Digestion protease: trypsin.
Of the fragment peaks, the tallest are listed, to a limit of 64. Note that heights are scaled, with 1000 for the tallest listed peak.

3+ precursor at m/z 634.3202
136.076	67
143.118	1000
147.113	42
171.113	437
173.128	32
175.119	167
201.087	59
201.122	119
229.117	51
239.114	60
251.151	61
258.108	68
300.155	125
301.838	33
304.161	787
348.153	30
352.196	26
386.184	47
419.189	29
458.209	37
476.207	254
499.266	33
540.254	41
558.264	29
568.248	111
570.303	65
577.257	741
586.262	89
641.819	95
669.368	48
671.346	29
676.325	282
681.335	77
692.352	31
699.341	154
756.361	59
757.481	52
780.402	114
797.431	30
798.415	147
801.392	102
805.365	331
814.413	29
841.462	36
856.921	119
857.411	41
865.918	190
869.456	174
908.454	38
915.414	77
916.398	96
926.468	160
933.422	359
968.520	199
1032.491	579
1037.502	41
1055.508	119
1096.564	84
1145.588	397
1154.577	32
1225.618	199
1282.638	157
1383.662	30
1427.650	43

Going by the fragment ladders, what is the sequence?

With a charge of 3+, the precursor at m/z 634.3202 amounts to 1899.939 Da as a neutral molecule.

Beginning at water plus a proton (19.018), read the y ions from the C-terminus:
y1 175.119: +156.101 = R
y2 304.161: +129.042 = E
y3 419.189: +115.028 = D
y4 476.207: +57.018 = G
y5 577.257: +101.050 = T
y6 676.325: +99.068 = V
y7 805.365: +129.040 = E
y8 933.422: +128.057 = Q
y9 1032.491: +99.069 = V
y10 1145.588: +113.097 = L/I
y11 1282.638: +137.050 = H
From the last y ion up to MH+: 618.31 = residues left unassigned

The b ladder begins at 1.007 (a proton) and is read from the N-terminus:
b2 171.113: +170.106 = tentatively A + V, or G + L/I, order unknown
b3 300.155: +129.042 = E
b? 756.361: +456.206 = residues left unassigned
b? 869.456: +113.095 = L/I
b? 968.520: +99.064 = V
b? 1096.564: +128.044 = Q
b? 1225.618: +129.054 = E

b 300.155 plus y 1282.638 differs from the neutral mass plus two protons by 319.16 = tentatively R + Y, order unknown

That gives <gap 170.106>E<gap 319.16>HLVQEVTGDER; these steps do not settle the rest. Leu and Ile weigh the same, so both are written L.

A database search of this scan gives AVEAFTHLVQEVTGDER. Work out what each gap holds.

170.106 = AV (calculated 170.106)
319.16 = AFT (calculated 319.153)
Total: 1899.933 Da calculated, 1899.939 Da from the precursor.

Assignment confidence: confident
Fragment ions: 143.118 is a_2, 171.113 is b_2, 173.128 is internal VT-28, 175.119 is y_1, 201.087 is internal EA, 201.122 is internal VT, 229.117 is internal VE, 239.114 is internal TH, 251.151 is internal HL, 258.108 is internal QE, 300.155 is b_3, 304.161 is y_2, 348.153 is internal EAF, 352.196 is internal THL, 386.184 is internal FTH, 419.189 is y_3, 458.209 is y_8-18(2+), 476.207 is y_4, 499.266 is internal FTHL, 577.257 is y_5, 641.819 is y_11(2+), 676.325 is y_6, 692.352 is y_12(2+), 756.361 is b_7, 801.392 is y_14(2+), 805.365 is y_7, 856.921 is y_15-18(2+), 857.411 is y_15-17(2+), 865.918 is y_15(2+), 869.456 is b_8, 915.414 is y_8-18, 916.398 is y_8-17, 933.422 is y_8, 968.520 is b_9, 1032.491 is y_9, 1096.564 is b_10, 1145.588 is y_10, 1225.618 is b_11, 1282.638 is y_11, 1383.662 is y_12